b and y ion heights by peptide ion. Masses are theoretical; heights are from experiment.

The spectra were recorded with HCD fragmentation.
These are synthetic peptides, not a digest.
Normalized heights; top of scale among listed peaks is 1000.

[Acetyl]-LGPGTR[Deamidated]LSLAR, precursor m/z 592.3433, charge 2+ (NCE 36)
175.119=190 (y1+)
213.123=40 (b2+)
246.156=100 (y2+)
310.176=30 (b3+)
359.240=130 (y3+)
367.198=10 (b4+)
446.272=570 (y4+)
468.245=20 (b5+)
486.285=130 (y9++)
514.796=40 (y10++)
559.356=1000 (y5+)
716.441=210 (y6+)
817.489=110 (y7+)
874.510=270 (y8+)
971.563=120 (y9+)
1028.585=100 (y10+)

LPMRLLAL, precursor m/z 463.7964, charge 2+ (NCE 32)
132.102=350 (y1+)
203.139=250 (y2+)
211.144=40 (b2+)
249.646=40 (b4++)
306.189=200 (b5++)
362.731=30 (b6++)
398.249=20 (b7++)
407.254=570 (y7++)
498.286=130 (b4+)
611.370=390 (b5+)
716.449=550 (y6+)
724.454=190 (b6+)
795.491=190 (b7+)
813.502=1000 (y7+)

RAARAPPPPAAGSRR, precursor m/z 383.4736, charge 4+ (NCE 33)
175.119=250 (y1+)
208.463=50 (b6+++)
209.630=20 (y3++)
228.146=590 (b2+)
238.140=30 (y4++)
240.814=100 (b7+++)
263.664=900 (b5++)
271.156=10 (y8+++)
273.165=40 (b8+++)
273.659=50 (y5++)
299.183=70 (b3+)
303.507=40 (y9+++)
309.178=10 (y6++)
312.190=1000 (b6++)
335.858=50 (y10+++)
357.704=270 (y7++)
360.717=120 (b7++)
406.230=510 (y8++)
409.243=60 (b8++)
418.252=20 (y3+)
435.250=20 (y13+++)
452.925=40 (b14+++)
454.757=320 (y9++)
457.770=30 (b9++)
458.929=260 (y14+++)
475.274=60 (y4+)
493.288=130 (b10++)
503.283=130 (y10++)
528.807=10 (b11++)
538.802=30 (y11++)
546.311=60 (y5+)
557.317=20 (b12++)
617.348=40 (y6+)
714.401=70 (y7+)
811.453=40 (y8+)
908.506=20 (y9+)

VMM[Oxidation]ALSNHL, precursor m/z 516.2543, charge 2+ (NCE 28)
132.102=220 (y1+)
231.116=330 (b2+)
269.161=140 (y2+)
378.152=220 (b3+)
383.204=90 (y3+)
401.200=350 (y7++)
449.189=100 (b4+)
466.720=570 (y8++)
470.236=360 (y4+)
583.320=340 (y5+)
654.357=750 (y6+)
801.392=1000 (y7+)
932.433=150 (y8+)

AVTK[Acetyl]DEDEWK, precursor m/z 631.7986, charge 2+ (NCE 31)
147.113=200 (y1+)
171.113=430 (b2+)
272.160=280 (b3+)
333.192=350 (y2+)
462.235=90 (y3+)
496.222=170 (y7++)
546.746=530 (y8++)
577.262=120 (y4+)
596.280=10 (y9++)
706.304=200 (y5+)
821.331=930 (y6+)
991.437=430 (y7+)
1092.484=1000 (y8+)

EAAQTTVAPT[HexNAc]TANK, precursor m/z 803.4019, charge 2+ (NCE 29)
201.087=260 (b2+)
261.156=280 (y2+)
272.124=150 (b3+)
332.193=240 (y3+)
400.183=570 (b4+)
501.230=210 (b5+)
701.346=540 (b7+)
772.384=150 (b8+)
1004.526=1000 (y8+)

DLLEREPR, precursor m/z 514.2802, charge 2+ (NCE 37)
175.119=210 (y1+)
229.118=190 (b2+)
272.172=1000 (y2+)
279.161=130 (y4++)
342.202=40 (b3+)
343.683=20 (y5++)
400.225=50 (y6++)
401.214=40 (y3+)
456.767=380 (y7++)
471.245=10 (b4+)
627.346=190 (b5+)
686.358=10 (y5+)
756.389=220 (b6+)
799.442=10 (y6+)
853.441=20 (b7+)

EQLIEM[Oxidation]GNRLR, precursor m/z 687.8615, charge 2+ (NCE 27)
175.119=400 (y1+)
258.108=400 (b2+)
371.193=400 (b3+)
381.706=400 (y6++)
623.340=1000 (y10++)